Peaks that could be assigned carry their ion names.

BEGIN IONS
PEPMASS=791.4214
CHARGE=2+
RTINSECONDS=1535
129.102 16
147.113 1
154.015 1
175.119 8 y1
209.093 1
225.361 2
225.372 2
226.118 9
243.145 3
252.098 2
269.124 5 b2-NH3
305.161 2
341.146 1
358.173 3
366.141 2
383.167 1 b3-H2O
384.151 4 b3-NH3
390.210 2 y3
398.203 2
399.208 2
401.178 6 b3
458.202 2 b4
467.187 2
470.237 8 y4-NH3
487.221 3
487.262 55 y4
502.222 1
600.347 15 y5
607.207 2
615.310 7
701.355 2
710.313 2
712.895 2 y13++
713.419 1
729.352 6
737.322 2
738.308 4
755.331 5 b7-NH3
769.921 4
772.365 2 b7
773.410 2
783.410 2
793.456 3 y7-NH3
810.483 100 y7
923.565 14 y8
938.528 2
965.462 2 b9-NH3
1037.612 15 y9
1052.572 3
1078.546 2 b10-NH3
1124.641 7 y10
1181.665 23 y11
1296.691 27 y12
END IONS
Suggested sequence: [+43.0058]-NKDGSNLPILPSQR
Confidence: highly likely
Could also be: -
PTMs: carbamylation on the N-terminus; Intensity explained: 76%; Protein's organism: Mus musculus; Residues whose order the peaks leave open: P8-I9, S12-Q13

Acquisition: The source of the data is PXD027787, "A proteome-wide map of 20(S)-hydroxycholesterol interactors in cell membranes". The specimen is from Mus musculus. Peptides were generated by digestion with trypsin. These are HCD spectra.